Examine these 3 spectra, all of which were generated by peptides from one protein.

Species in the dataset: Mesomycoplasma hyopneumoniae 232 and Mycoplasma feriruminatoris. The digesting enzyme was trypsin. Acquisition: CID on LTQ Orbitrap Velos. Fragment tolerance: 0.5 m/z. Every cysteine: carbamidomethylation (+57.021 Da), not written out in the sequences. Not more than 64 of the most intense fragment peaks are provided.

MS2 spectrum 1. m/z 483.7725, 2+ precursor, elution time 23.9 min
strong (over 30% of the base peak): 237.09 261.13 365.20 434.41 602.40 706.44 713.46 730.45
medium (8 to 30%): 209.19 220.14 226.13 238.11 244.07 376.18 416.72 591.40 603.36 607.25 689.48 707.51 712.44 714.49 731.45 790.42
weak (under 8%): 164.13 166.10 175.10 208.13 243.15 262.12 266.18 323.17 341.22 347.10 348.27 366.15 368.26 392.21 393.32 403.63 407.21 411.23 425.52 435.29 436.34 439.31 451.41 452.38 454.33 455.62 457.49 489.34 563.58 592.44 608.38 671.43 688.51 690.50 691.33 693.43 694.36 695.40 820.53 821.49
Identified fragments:
434.41 y7++
730.45 y6+
706.44 b6+
237.09 b2+
261.13 y2+
602.40 y5+
365.20 b3+
731.45 y6+ M+1
707.51 b6+ M+1
220.14 b2-NH3+
591.40 b5+
209.19 a2+
376.18 y3+
712.44 y6-H2O+
603.36 y5+ M+1
244.07 y2-NH3+
366.15 b3+ M+1
489.34 y4+
243.15 y2-H2O+
820.53 b7+
592.44 b5+ M+1
Putative peptide: VHQILDNK
Posterior probability: 99%

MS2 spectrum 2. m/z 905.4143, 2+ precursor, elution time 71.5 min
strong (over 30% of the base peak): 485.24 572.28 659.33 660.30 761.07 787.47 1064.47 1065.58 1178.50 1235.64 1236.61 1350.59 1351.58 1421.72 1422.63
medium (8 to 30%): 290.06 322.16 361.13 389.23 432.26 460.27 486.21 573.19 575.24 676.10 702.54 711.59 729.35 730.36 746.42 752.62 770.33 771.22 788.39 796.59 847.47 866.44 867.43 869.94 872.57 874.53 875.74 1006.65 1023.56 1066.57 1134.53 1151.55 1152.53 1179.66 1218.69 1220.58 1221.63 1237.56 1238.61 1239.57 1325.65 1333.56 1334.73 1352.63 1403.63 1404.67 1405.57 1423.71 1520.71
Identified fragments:
659.33 y5+
1350.59 y11+
1421.72 y12+
1064.47 y8+
1235.64 y10+
787.47 y6+
1351.58 y11+ M+1
1422.63 y12+ M+1
761.07 y13++
572.28 y4+
1236.61 y10+ M+1
1065.58 y8+ M+1
660.30 y5+ M+1
485.24 y3+
1178.50 y9+
1151.55 b11+
796.59 y14++
290.06 b3+
389.23 b4+
788.39 y6+ M+1
1179.66 y9+ M+1
361.13 a4+
1333.56 y11-NH3+
460.27 b5+
729.35 b8-NH3+
711.59 y12++
573.19 y4+ M+1
575.24 b6+
1134.53 b11-NH3+
322.16 y2+
1403.63 y12-H2O+
486.21 y3+ M+1
1152.53 b11+ M+1
1220.58 b12-H2O+
432.26 a5+
770.33 y6-NH3+
869.94 y15++
746.42 b8+
1221.63 b12-H2O+ M+1
1325.65 b13+
1334.73 y11-NH3+ M+1
1520.71 y13+
1023.56 b10+
Putative peptide: AFAVADGNYNQSSYFR
Posterior probability: 99%

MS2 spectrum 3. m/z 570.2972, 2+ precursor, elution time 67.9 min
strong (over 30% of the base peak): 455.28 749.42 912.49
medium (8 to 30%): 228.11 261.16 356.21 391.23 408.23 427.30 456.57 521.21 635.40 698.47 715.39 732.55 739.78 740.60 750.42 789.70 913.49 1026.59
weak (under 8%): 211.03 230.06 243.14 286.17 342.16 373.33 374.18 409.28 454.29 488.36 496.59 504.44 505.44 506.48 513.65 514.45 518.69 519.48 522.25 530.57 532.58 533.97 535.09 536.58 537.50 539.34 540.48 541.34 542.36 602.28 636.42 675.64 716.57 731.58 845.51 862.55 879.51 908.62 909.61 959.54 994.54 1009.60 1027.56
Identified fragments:
912.49 y7+
749.42 y6+
408.23 y3+
913.49 y7+ M+1
635.40 y5+
521.21 y4+
228.11 b2+
715.39 b6-NH3+
391.23 b3+
750.42 y6+ M+1
1026.59 y8+
261.16 y2+
602.28 b5-NH3+
522.25 y4+ M+1
716.57 b6-NH3+ M+1
373.33 b3-H2O+
409.28 y3+ M+1
636.42 y5+ M+1
243.14 y2-H2O+
879.51 b7+
1009.60 y8-NH3+
1027.56 y8+ M+1
Putative peptide: LNYNNLFNK
Posterior probability: 99%

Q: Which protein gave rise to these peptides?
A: Lipoprotein (mhp377, Q600S7, Mesomycoplasma hyopneumoniae).

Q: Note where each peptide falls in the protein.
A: AFAVADGNYNQSSYFR (312-327), LNYNNLFNK (334-342), VHQILDNK (441-448).

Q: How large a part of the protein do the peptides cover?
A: They cover 33 of 737 residues (4%).